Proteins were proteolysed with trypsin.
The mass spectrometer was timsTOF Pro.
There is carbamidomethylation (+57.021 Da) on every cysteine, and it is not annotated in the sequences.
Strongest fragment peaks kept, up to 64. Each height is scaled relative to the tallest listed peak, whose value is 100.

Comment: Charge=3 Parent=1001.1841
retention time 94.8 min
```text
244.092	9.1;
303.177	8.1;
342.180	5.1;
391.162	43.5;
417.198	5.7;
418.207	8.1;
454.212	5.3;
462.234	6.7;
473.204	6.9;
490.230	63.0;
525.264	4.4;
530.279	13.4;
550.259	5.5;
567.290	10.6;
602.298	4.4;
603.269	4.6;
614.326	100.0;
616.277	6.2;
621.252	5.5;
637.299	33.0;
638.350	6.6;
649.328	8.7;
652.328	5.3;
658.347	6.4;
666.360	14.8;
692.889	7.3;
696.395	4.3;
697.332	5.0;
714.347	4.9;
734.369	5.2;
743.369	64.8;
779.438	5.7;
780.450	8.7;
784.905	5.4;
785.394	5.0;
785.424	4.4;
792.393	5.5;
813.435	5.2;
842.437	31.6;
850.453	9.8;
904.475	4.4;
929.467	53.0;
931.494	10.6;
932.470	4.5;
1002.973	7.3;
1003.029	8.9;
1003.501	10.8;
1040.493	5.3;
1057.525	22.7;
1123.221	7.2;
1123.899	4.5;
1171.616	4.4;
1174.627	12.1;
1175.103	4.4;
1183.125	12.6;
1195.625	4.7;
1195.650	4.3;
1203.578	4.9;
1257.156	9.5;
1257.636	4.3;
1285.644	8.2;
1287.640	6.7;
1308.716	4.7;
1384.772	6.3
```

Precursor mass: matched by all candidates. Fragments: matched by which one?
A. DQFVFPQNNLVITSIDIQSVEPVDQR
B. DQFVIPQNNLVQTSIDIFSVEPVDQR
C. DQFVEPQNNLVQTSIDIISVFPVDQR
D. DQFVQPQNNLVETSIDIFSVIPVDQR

Candidate A, DQFVFPQNNLVITSIDIQSVEPVDQR. Counting the matched b and y ions gives 15 for A, 9 for B, 6 for C and 6 for D.

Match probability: 0.99
Ion assignments: b_2 at 244.092 | y_2 at 303.177 | internal NNL at 342.180 | b_3 at 391.162 | internal TSID at 417.198 | y_3 at 418.207 | a_4 at 462.234 | b_4-NH3 at 473.204 | b_4 at 490.230 | internal PQNNL at 567.290 | y_5 at 614.326 | b_5 at 637.299 | internal PQNNLV at 666.360 | y_13-H2O^2 at 734.369 | y_6 at 743.369 | y_14-H2O^2 at 784.905 | y_14-NH3^2 at 785.394 | y_7 at 842.437 | y_15^2 at 850.453 | y_8 at 929.467 | y_9-NH3 at 1040.493 | y_9 at 1057.525 | y_21^2 at 1183.125 | b_10 at 1203.578 | y_11 at 1285.644